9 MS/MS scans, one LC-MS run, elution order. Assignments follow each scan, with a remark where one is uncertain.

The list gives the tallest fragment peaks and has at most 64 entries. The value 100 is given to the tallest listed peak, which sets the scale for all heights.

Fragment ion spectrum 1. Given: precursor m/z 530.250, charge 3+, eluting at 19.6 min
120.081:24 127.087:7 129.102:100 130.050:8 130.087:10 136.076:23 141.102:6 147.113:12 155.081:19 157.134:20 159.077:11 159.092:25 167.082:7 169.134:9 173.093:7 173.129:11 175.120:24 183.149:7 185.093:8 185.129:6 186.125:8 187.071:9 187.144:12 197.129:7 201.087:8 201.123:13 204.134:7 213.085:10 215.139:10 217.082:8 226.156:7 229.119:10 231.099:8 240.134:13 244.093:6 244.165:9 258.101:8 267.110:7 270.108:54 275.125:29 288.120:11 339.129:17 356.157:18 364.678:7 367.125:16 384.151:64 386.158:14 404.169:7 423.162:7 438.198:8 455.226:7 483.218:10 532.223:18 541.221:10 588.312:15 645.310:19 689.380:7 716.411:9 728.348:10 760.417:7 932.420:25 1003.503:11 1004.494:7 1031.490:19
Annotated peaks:
- 275.125: b2 +HH
- 404.169: b3 +E
- 532.223: b4 +Q
- 645.310: b5 +L
- 932.420: b8 +TEG
- 1031.490: b9 +V
- 541.221: y6-NH3
- 386.158: b3-H2O
- 258.101: b4-NH3^2
- 728.348: b6-H2O
- 364.678: b6-H2O^2
Call: HHEQLTEGVPGDNVG
Confidence: high
Modifications: none | Formula: C66H101N21O25 | Order not shown by the fragments: T6-G8, P10-G15

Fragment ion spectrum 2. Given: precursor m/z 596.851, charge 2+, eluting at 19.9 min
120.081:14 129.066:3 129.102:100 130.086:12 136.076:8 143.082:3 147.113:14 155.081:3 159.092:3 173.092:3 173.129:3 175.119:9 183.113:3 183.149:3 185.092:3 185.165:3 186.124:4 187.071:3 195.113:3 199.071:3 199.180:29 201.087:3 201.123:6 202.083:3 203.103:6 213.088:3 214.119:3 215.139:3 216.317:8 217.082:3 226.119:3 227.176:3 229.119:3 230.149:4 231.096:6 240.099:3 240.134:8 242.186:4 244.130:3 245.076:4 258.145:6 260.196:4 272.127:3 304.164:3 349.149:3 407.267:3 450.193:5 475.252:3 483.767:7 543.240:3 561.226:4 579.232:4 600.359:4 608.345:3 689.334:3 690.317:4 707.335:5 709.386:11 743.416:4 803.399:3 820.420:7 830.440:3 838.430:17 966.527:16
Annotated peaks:
- 147.113: y1 +K
- 260.196: y2 +I
- 407.267: y3 +F
- 608.345: y5 +SN
- 709.386: y6 +T
- 838.430: y7 +E
- 966.527: y8 +K
- 483.767: y8^2
- 227.176: b2 +II
- 129.102: y1-H2O
- 130.086: y1-NH3
- 242.186: y2-H2O
- 820.420: y7-H2O
- 475.252: y8-NH3^2
- 199.180: a2
- 349.149: int(SNF)
- 120.081: immonium F
Call: IIKETSNFIK
Confidence: high
Modifications: none | Formula: C55H93N13O16 | Order not shown by the fragments: S6-N7

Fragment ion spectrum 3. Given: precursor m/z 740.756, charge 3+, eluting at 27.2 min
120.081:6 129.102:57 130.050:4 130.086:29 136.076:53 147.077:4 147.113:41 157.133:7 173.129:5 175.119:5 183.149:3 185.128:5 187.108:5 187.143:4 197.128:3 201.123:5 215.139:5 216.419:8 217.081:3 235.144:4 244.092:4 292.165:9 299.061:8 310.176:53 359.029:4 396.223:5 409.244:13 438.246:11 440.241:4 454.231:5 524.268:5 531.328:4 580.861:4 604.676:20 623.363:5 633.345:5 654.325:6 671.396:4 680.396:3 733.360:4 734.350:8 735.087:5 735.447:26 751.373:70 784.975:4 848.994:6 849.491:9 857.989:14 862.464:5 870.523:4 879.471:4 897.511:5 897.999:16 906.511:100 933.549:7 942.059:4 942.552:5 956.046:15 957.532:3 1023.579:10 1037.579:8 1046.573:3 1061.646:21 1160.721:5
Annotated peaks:
- 147.113: y1 +K
- 310.176: y2 +Y
- 409.244: y3 +V
- 524.268: y4 +D
- 862.464: y7 +PLQ
- 671.396: y11^2
- 735.447: y12^2 +K
- 438.246: b4
- 751.373: b7 +PTD
- 879.471: b8 +K
- 440.241: b8^2
- 623.363: b11^2 +PLR
- 784.975: b14^2 +LPL
- 848.994: b15^2 +Q
- 906.511: b16^2 +D
- 956.046: b17^2 +V
- 1037.579: b18^2 +Y
- 129.102: y1-H2O
- 130.086: y1-NH3
- 292.165: y2-H2O
- 147.077: y2-NH3^2
- 957.532: y8-H2O
- 733.360: b7-H2O
- 734.350: b7-NH3
- 897.511: b16-H2O^2
- 897.999: b16-NH3^2
- 735.087: p-NH3^3
- 217.081: int(TD)
- 244.092: int(QD)
- 454.231: int(PLQD)
- 654.325: int(PSRPTD)
- 136.076: immonium Y
- 849.491: b15^2 isotope
Call: PPSRPTDKPLRLPLQDVYK
Confidence: high
Modifications: none | Formula: C101H166N28O28 | Order not shown by the fragments: P1-R4, P5-D7, P9-R11, P13-L14

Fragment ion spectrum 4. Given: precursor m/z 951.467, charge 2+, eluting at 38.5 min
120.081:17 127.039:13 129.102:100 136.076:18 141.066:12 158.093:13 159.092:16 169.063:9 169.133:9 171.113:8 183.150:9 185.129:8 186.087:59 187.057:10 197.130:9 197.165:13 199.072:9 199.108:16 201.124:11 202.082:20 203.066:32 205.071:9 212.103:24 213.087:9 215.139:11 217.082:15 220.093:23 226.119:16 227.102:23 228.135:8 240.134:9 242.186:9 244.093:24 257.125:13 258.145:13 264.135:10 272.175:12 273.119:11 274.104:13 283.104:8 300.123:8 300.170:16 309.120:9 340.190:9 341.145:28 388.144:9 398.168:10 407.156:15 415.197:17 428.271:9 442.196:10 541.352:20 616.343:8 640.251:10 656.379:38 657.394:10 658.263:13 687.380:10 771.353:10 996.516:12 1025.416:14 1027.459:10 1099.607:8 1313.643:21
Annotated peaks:
- 220.093: y2 +NS
- 242.186: b2 +KI
- 428.271: b3 +W
- 541.352: b4 +L
- 656.379: b5 +D
- 996.516: b8 +PNE
- 1313.643: b11 +TSE
- 202.082: y2-H2O
- 203.066: y2-NH3
- 273.119: y3-H2O
- 274.104: y3-NH3
- 388.144: y4-NH3
- 257.125: int(ANA)
- 341.145: int(PNE)
- 415.197: int(WLD)
- 442.196: int(PNET)
- 159.092: immonium W
Call: KIWLDPNETSEIANANS
Confidence: fairly high
Modifications: none | Formula: C82H128N22O30 | Order not shown by the fragments: K1-I2, P6-E8, T9-E11, I12-A15, N16-S17

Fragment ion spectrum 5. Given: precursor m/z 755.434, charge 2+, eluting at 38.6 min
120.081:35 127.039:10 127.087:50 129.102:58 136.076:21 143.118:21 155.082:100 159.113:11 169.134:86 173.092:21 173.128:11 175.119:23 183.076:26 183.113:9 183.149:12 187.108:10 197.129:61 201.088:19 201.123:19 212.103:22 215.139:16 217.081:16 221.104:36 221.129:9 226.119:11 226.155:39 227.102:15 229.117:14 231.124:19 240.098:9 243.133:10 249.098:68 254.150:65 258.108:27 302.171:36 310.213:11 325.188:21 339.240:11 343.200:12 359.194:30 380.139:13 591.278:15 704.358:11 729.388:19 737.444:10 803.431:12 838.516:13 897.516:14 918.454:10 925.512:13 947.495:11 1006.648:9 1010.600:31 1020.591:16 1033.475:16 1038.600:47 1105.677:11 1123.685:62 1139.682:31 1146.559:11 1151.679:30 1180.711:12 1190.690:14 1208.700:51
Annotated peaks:
- 302.171: y3 +PVS
- 359.194: y4 +G
- 1139.682: y11
- 201.088: b2 +EA
- 258.108: b3 +G
- 729.388: b7
- 925.512: b9 +PV
- 1038.600: b10 +L
- 1151.679: b11 +I
- 1208.700: b12 +G
- 187.108: y2-H2O
- 183.076: b2-H2O
- 240.098: b3-H2O
- 1020.591: b10-H2O
- 1190.690: b12-H2O
- 173.092: a2
- 897.516: a9
- 1010.600: a10
- 1123.685: a11
- 1180.711: a12
- 254.150: int(GPV)
- 310.213: int(PVL)
- 343.200: int(AGIT)
Call: EAGITTRPVLIGPVS
Confidence: high
Modifications: none | Formula: C67H116N18O21 | Order not shown by the fragments: E1-A2, T5-R7, P8-V9, P13-S15

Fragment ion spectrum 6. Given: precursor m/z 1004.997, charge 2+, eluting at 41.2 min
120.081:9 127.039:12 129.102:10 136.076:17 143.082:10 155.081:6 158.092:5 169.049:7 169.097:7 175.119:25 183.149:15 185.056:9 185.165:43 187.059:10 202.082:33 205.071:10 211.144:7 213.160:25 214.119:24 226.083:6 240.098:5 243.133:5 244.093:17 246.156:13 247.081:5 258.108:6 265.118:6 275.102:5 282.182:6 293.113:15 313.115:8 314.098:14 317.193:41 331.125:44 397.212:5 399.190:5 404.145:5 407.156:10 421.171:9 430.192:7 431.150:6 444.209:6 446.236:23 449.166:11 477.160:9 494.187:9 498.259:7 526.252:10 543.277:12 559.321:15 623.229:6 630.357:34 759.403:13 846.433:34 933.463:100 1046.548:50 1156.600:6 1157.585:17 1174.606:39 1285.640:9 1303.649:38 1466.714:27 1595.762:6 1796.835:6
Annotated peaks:
- 175.119: y1 +R
- 246.156: y2 +A
- 317.193: y3 +A
- 446.236: y4 +E
- 559.321: y5 +L
- 630.357: y6 +A
- 759.403: y7 +E
- 846.433: y8 +S
- 933.463: y9 +S
- 1046.548: y10 +L
- 1174.606: y11 +Q
- 1303.649: y12 +E
- 1466.714: y13 +Y
- 1595.762: y14 +E
- 1796.835: y16 +SN
- 213.160: b2 +LV
- 543.277: b5 +SNE
- 158.092: y1-NH3
- 1156.600: y11-H2O
- 1157.585: y11-NH3
- 1285.640: y12-H2O
- 282.182: b3-H2O
- 397.212: b4-NH3
- 526.252: b5-NH3
- 185.165: a2
- 143.082: int(AA)
- 202.082: int(SN)
- 226.083: int(NE-H2O)
- 240.098: int(EQ-H2O)
- 243.133: int(LE)
- 244.093: int(NE)
- 258.108: int(EQ)
- 265.118: int(EY-CO)
- 275.102: int(EY-H2O)
- 293.113: int(EY)
- 313.115: int(SNE-H2O)
- 331.125: int(SNE)
- 407.156: int(NEY)
- 421.171: int(YEQ)
- 430.192: int(VSNE)
- 494.187: int(SNEY)
- 136.076: immonium Y
Call: LVSNEYEQLSSEALEAAR
Confidence: high
Modifications: none | Formula: C85H137N23O33 | Order not shown by the fragments: L1-V2, S3-N4

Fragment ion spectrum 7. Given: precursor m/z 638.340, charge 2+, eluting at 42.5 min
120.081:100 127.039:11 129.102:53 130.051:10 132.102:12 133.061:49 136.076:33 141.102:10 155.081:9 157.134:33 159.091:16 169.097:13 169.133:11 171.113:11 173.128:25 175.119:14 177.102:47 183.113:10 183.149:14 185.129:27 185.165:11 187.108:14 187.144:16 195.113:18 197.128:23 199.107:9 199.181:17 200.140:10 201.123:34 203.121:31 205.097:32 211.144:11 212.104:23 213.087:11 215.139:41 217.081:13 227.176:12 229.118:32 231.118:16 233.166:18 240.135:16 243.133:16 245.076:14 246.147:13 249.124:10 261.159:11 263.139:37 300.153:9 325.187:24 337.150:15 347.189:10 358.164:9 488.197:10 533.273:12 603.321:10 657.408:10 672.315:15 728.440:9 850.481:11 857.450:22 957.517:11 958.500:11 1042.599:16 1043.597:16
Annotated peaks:
- 347.189: y3 +AEK
- 533.273: y4 +W
- 857.450: y7 +PNL
- 958.500: y8 +T
- 205.097: b2 +GF
- 129.102: y1-H2O
- 177.102: a2
- 325.187: int(PNL)
- 120.081: immonium F
- 159.091: immonium W
Call: GFLTPNLWAEK
Confidence: medium

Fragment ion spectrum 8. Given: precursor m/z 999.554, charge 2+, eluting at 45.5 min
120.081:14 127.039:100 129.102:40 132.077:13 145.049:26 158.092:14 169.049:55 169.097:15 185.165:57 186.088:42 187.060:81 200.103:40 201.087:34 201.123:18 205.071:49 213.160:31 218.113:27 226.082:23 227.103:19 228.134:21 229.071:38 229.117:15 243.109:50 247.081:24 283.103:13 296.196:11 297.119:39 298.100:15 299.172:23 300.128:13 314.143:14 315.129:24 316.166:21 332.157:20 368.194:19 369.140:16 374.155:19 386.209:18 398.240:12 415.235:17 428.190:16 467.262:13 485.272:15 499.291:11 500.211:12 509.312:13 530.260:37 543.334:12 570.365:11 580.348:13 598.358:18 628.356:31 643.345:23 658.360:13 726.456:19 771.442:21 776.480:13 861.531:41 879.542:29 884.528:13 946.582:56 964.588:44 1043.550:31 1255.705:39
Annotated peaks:
- 218.113: y2 +QA
- 332.157: y3 +N
- 213.160: b2 +LV
- 398.240: b5 +GGA
- 485.272: b6 +S
- 598.358: b7 +L
- 726.456: b8 +K
- 1255.705: b13
- 628.356: b13^2
- 200.103: y2-H2O
- 201.087: y2-NH3
- 315.129: y3-NH3
- 500.211: y5-NH3
- 467.262: b6-H2O
- 580.348: b7-H2O
- 185.165: a2
- 570.365: a7
- 186.088: int(GGA)
- 299.172: int(INA)
- 300.128: int(NAN)
- 316.166: int(PAF)
- 415.235: int(PAFV)
- 428.190: int(NANQ)
- 530.260: int(PAFVD)
- 643.345: int(PAFVDI)
- 120.081: immonium F
Call: LVGGASLKPAFVDIINANQA
Confidence: fairly high
Modifications: none | Formula: C90H148N24O27 | Order not shown by the fragments: L1-V2, G3-A5, P9-D13, I14-A17, Q19-A20

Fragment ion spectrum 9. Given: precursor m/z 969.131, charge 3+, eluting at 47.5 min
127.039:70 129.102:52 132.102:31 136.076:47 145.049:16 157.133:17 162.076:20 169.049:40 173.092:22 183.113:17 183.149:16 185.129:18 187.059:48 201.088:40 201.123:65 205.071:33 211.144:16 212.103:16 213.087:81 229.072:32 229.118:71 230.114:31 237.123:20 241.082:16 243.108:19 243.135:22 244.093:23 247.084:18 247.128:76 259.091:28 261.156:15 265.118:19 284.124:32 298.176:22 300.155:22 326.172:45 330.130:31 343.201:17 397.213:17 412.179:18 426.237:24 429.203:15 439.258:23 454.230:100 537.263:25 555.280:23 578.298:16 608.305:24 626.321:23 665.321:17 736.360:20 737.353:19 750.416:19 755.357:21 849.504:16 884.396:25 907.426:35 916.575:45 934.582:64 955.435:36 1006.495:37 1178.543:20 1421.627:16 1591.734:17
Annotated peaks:
- 132.102: y1 +L
- 247.128: y2 +D
- 578.298: b5
- 665.321: b6 +S
- 736.360: b7 +A
- 907.426: b9 +GN
- 1006.495: b10 +V
- 1178.543: b12 +GD
- 1421.627: b15 +EGG
- 1591.734: b17 +VA
- 229.118: y2-H2O
- 243.108: int(AGN)
- 244.093: int(EGG)
- 284.124: int(APD)
- 300.155: int(ALD)
- 326.172: int(PDI)
- 330.130: int(AEE)
- 454.230: int(PDIQ)
- 555.280: int(PDIQT)
- 136.076: immonium Y
Call: KTYGQSAGNVGDEGGVAPDIQTAEEALDL
Confidence: fairly high
Modifications: none | Formula: C122H193N33O49 | Order not shown by the fragments: K1-Q5, G8-N9, G11-D12, E13-G15, V16-A17, P18-L27

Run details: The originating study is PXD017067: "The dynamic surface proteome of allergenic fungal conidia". The protease here was trypsin. Mass spectrometer used: Q Exactive.